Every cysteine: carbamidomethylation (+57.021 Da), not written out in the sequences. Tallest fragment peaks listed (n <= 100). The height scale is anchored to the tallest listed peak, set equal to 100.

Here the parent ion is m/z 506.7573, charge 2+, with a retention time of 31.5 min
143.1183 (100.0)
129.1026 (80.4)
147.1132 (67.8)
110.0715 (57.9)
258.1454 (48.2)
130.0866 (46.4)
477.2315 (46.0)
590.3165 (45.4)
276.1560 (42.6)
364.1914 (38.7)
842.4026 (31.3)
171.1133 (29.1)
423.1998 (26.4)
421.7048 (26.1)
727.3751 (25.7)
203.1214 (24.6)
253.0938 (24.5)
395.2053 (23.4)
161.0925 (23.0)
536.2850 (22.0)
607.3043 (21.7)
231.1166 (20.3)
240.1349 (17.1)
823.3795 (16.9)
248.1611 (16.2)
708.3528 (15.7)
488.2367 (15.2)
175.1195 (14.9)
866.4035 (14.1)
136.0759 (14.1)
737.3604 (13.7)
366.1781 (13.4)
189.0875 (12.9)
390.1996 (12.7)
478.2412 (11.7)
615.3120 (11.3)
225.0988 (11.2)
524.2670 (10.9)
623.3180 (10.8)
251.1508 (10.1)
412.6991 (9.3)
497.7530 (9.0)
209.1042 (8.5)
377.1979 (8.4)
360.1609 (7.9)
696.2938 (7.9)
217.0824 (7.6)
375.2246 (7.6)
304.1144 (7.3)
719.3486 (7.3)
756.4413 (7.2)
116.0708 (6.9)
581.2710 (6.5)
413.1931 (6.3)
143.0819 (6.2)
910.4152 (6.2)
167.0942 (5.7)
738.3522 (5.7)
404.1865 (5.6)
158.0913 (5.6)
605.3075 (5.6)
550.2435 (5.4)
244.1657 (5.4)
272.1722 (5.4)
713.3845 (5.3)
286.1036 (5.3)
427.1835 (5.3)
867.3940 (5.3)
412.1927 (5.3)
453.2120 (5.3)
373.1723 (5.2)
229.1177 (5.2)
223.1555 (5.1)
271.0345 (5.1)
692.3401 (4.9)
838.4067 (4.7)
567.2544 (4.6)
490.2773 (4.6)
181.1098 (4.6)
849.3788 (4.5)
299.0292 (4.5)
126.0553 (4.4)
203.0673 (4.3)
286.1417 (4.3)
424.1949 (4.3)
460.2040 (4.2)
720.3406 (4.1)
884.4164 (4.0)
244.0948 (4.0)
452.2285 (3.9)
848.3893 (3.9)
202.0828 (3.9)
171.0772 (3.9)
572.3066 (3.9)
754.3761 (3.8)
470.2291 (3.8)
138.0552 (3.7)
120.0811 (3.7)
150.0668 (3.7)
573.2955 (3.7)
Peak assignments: 110.0715 is imm H, 129.1026 is y1-H2O, 130.0866 is y1-NH3, 143.1183 is a2, 147.1132 is y1, 171.1133 is b2, 202.0828 is int. SN, 223.1555 is int. HL-CO, 225.0988 is int. DH-CO, 229.1177 is int. LD, 244.0948 is int. NE, 251.1508 is int. HL, 253.0938 is int. DH, 258.1454 is a3, 276.1560 is y2, 286.1417 is b3, 364.1914 is y6(2+), 366.1781 is int. LDH, 373.1723 is y3-NH3, 390.1996 is y3, 395.2053 is a4, 412.6991 is y7-H2O(2+), 413.1931 is y7-NH3(2+), 421.7048 is y7(2+), 423.1998 is b4, 452.2285 is int. HLSN, 453.2120 is int. DHLS, 460.2040 is y4-NH3, 477.2315 is y4, 497.7530 is prec-H2O(2+), 536.2850 is b5, 572.3066 is y5-H2O, 573.2955 is y5-NH3, 590.3165 is y5, 605.3075 is b6-H2O, 623.3180 is b6, 719.3486 is b7-H2O, 727.3751 is y6, 737.3604 is b7, 838.4067 is a8, 842.4026 is y7, 848.3893 is b8-H2O, 849.3788 is b8-NH3, 866.4035 is b8
Putative peptide: GLDHLSNEK, 99%
PTMs: none; Error: +1.5 ppm; Bonds covered: 7 of 8; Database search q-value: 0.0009; Residues the ladder does not order: G1-L2

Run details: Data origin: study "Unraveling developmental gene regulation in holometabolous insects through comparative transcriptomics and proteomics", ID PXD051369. The origin of the sample is Bombyx mori. The sample: material: whole animal; time: pupa, day 3 post-pupation; stage: pupa. Digestion: trypsin. Mass spectrometer Orbitrap Exploris 480, fragmentation HCD.